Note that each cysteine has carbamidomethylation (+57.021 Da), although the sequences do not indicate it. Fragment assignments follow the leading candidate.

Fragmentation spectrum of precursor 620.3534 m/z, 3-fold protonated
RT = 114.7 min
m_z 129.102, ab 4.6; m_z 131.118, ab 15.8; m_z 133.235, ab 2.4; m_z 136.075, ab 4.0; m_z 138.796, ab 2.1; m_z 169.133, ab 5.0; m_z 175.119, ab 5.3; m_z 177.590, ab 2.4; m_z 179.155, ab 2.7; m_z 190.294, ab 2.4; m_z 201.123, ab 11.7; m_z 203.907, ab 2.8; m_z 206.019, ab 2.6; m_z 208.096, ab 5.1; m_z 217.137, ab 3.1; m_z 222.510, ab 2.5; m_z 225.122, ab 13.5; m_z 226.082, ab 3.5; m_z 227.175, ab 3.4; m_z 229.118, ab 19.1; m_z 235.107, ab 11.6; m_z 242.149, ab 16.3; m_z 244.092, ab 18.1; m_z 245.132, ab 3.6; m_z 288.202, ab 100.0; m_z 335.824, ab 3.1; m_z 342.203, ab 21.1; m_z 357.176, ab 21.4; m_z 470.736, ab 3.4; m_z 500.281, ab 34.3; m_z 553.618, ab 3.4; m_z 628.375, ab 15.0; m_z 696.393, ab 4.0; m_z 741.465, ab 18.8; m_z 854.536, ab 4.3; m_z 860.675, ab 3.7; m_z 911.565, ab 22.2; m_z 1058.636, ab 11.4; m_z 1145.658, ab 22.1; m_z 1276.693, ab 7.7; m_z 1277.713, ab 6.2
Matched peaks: 175.119 [y1] | 201.123 [internal DL-CO] | 217.137 [internal LM-CO] | 225.122 [b2-NH3] | 227.175 [internal LL] | 229.118 [internal DL] | 235.107 [internal SF] | 242.149 [b2] | 244.092 [internal QD] | 245.132 [internal LM] | 288.202 [y2] | 342.203 [internal DLL] | 357.176 [b3] | 500.281 [y4] | 628.375 [y5] | 741.465 [y6] | 854.536 [y7] | 911.565 [y8] | 1058.636 [y9] | 1145.658 [y10] | 1276.693 [y11]
Proposed sequence: IQDLLMSFGILKPDLR
Match confidence: almost certain, 99%
Alternatives: nothing close
Elemental formula: C85H143N21O23S; Cleavages seen: 12 of 15; Source protein: PMS1 protein homolog 1 (PMS1, P54277); Residues: 172-187; Organism: Homo sapiens; Residues whose order the peaks leave open: I1-Q2, P13-D14

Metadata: Sample origin: Homo sapiens. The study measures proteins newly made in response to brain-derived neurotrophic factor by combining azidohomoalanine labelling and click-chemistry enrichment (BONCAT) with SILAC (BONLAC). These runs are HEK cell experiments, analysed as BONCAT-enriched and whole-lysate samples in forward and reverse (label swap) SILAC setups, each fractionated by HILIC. Experimental condition: material: cultured cells; fraction: HILIC fraction 8. Digest: trypsin. These are HCD spectra.